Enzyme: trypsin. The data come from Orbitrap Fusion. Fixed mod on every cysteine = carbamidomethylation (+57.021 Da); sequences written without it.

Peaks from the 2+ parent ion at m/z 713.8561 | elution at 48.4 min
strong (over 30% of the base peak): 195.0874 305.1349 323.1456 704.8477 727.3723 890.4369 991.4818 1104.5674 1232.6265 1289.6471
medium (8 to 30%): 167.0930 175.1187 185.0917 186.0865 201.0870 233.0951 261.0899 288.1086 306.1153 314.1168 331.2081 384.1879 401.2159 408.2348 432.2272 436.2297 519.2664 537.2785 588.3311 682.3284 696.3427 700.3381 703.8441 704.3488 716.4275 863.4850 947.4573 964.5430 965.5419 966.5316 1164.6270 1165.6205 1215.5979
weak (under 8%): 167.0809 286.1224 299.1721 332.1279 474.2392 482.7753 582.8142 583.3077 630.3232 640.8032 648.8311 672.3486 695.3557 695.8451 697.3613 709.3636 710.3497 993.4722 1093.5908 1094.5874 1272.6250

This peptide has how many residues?
13 amino acid residues.

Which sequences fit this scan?
HGQLTYPAGTPER, near certain, 99%

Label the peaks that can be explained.
727.37 = y7 | 195.09 = b2 | 1289.65 = y12 | 991.48 = y9 | 305.13 = b3-H2O | 1104.57 = y10 | 323.15 = b3 | 890.44 = y8 | 704.85 = precursor-H2O²⁺ | 1232.63 = y11 | 175.12 = y1 | 436.23 = b4 | 384.19 = y3-NH3 | 519.27 = b5-H2O | 401.22 = y3 | 682.33 = b6-H2O | 167.09 = a2 | 700.34 = b6 | 186.09 = int(GQ) | 1215.60 = y11-NH3 | 537.28 = b5 | 408.23 = a4 | 630.32 = y6 | 710.35 = y7-NH3 | 672.35 = a6 | 709.36 = y7-H2O | 1272.63 = y12-NH3 | 299.17 = int(GQL)
Probably co-isolated: EMAETFKRPMGK, 2+, precursor 712.85. Ions: 261.09 = b2 | 332.13 = b3 | 432.23 = y4 | 588.33 = y5 | 716.43 = y6 | 863.49 = y7 | 964.54 = y8